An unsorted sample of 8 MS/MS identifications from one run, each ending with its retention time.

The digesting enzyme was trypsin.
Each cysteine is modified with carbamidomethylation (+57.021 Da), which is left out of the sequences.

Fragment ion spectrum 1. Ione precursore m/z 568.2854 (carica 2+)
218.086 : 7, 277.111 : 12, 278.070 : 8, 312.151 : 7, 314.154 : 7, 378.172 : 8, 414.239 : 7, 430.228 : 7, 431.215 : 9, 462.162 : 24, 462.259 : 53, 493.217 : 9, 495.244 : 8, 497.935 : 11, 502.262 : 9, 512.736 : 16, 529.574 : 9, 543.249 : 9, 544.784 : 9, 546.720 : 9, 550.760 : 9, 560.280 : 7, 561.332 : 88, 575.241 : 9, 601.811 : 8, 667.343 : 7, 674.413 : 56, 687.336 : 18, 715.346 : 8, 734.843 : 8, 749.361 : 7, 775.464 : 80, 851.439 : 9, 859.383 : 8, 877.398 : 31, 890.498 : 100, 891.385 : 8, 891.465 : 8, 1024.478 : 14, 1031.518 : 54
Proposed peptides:
1. NMDTLVSTVR	near certain
Ions assigned: 462.259 is y4, 561.332 is y5, 674.413 is y6, 775.464 is y7, 890.498 is y8, 462.162 is b4, 575.241 is b5, 502.262 is y9-18^2
RT (min): 31.8

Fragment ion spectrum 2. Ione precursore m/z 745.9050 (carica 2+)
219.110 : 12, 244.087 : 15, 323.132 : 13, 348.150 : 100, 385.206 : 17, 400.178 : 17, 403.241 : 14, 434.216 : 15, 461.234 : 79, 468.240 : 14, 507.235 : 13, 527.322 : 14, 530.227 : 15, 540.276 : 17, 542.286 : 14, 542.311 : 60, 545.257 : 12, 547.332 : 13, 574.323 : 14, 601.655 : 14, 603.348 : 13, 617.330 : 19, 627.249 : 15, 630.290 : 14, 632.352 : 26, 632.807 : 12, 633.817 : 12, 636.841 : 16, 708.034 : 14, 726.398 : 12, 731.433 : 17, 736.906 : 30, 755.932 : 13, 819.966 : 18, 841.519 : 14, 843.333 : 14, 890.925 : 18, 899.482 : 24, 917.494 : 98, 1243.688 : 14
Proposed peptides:
1. FAELLGEVVVADTK	near certain
Ions assigned: 434.216 is y4, 632.352 is y6, 731.433 is y7, 917.494 is y9, 636.841 is y12^2, 219.110 is b2, 348.150 is b3, 461.234 is b4, 574.323 is b5, 899.482 is y9-18, 736.906 is parent-18^2, 385.206 is internal GEVV
RT (min): 66.5

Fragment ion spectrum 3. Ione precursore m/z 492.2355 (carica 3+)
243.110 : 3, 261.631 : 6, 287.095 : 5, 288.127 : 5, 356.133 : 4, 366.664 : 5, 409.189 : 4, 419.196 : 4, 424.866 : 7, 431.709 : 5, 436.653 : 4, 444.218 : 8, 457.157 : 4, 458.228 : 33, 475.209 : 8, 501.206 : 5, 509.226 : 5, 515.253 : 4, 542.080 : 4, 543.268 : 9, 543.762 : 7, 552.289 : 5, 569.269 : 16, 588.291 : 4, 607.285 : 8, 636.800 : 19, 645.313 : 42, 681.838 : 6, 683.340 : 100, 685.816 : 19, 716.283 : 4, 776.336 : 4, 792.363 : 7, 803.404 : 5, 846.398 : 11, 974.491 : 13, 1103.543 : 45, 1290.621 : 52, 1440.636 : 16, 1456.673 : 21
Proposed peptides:
1. NAWEKYPQGPER	near certain
Ions assigned: 458.228 is y4, 683.340 is y6, 846.398 is y7, 974.491 is y8, 1103.543 is y9, 645.313 is y10^2, 501.206 is b4, 792.363 is b6, 569.269 is y5-17, 543.268 is y9-18^2, 543.762 is y9-17^2, 636.800 is y10-17^2, 444.218 is internal WEK, 515.253 is internal AWEK, 607.285 is internal WEKY
RT (min): 14.9

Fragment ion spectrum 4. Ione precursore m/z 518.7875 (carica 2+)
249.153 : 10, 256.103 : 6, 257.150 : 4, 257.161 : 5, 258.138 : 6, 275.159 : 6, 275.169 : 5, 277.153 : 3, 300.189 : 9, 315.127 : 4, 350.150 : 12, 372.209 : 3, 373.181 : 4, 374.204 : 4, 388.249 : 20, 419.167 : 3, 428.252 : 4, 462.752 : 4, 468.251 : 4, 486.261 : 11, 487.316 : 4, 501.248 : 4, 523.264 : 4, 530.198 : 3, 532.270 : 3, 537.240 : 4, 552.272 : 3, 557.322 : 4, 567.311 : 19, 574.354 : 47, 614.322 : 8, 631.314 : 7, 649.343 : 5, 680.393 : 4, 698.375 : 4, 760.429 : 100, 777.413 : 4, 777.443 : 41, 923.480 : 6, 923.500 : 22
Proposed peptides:
1. IYWSVLQK	near certain
Ions assigned: 275.169 is y2, 388.249 is y3, 487.316 is y4, 574.354 is y5, 760.429 is y6, 923.500 is y7, 277.153 is b2, 649.343 is b5, 257.161 is y2-18, 258.138 is y2-17, 557.322 is y5-17, 372.209 is y6-17^2, 631.314 is b5-18, 249.153 is a2, 300.189 is internal SVL, 350.150 is internal YW
RT (min): 46.5

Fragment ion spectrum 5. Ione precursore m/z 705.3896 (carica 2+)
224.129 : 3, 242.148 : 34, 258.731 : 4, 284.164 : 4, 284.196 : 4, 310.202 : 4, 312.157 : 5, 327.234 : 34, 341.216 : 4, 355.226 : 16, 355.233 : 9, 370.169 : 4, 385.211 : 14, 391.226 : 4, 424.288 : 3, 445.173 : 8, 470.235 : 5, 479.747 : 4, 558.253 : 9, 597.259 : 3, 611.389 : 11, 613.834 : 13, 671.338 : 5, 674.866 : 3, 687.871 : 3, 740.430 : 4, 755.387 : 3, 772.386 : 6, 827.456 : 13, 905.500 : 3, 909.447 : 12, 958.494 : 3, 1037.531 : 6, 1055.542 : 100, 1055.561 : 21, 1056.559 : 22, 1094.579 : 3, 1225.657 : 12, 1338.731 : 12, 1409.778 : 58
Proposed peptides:
1. AIGLPMSELITHK	near certain
Ions assigned: 385.211 is y3, 611.389 is y5, 740.430 is y6, 827.456 is y7, 958.494 is y8, 479.747 is y8^2, 1055.561 is y9, 1225.657 is y11, 1338.731 is y12, 242.148 is b3, 355.233 is b4, 1037.531 is y9-18, 1409.778 is parent, 284.196 is internal IGL, 445.173 is internal PMSE, 558.253 is internal PMSEL, 671.338 is internal PMSELI, 1056.559 is y9 13C
RT (min): 54.7

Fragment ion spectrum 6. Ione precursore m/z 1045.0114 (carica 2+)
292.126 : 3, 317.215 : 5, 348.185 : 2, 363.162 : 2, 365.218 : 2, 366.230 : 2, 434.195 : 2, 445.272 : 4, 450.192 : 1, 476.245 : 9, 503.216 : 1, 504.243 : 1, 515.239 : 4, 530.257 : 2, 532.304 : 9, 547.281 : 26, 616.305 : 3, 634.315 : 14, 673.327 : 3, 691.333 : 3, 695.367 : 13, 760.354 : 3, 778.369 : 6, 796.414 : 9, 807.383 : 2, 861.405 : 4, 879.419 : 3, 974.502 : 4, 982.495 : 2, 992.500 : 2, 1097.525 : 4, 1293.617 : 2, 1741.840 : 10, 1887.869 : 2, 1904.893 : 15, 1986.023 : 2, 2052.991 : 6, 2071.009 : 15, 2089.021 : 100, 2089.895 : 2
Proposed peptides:
1. AIYQASGSTIDWTYSQGIK	near certain
Ions assigned: 317.215 is y3, 445.272 is y4, 532.304 is y5, 695.367 is y6, 796.414 is y7, 982.495 is y8, 1097.525 is y9, 807.383 is y15^2, 1741.840 is y16, 1904.893 is y17, 348.185 is b3, 476.245 is b4, 547.281 is b5, 634.315 is b6, 691.333 is b7, 778.369 is b8, 879.419 is b9, 992.500 is b10, 1293.617 is b12, 1887.869 is y17-17, 530.257 is b5-17, 616.305 is b6-18, 673.327 is b7-18, 760.354 is b8-18, 861.405 is b9-18, 974.502 is b10-18, 2089.021 is parent, 292.126 is internal YQ, 363.162 is internal YQA, 450.192 is internal YQAS
RT (min): 56.1

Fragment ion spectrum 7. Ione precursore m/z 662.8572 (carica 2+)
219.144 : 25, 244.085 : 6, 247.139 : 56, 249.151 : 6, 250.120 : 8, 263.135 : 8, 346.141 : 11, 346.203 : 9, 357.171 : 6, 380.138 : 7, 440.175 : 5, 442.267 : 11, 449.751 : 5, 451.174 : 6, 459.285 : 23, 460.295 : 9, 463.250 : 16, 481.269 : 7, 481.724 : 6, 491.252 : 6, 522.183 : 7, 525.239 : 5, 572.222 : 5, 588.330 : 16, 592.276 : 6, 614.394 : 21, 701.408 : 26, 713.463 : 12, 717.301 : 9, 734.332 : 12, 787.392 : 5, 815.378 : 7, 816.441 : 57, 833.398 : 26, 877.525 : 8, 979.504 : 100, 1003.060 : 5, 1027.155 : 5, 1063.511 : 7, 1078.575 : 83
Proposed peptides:
1. VFVYDIENVVK	near certain
Ions assigned: 459.285 is y4, 588.330 is y5, 701.408 is y6, 816.441 is y7, 979.504 is y8, 1078.575 is y9, 247.139 is b2, 346.203 is b3, 442.267 is y4-17, 491.252 is b4-18, 219.144 is a2, 263.135 is internal VY, 357.171 is internal IEN
RT (min): 61.9

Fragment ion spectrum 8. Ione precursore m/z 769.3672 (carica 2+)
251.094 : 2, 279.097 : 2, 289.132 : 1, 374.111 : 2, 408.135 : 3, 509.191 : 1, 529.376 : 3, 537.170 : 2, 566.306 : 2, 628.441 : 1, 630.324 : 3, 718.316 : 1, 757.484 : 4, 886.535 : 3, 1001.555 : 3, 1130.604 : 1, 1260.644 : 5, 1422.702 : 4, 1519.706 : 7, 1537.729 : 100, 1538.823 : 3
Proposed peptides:
1. DYEEDEEVKIIR	near certain
Ions assigned: 529.376 is y4, 628.441 is y5, 757.484 is y6, 886.535 is y7, 1001.555 is y8, 1130.604 is y9, 630.324 is y10^2, 1422.702 is y11, 279.097 is b2, 408.135 is b3, 537.170 is b4, 1537.729 is parent
RT (min): 31.6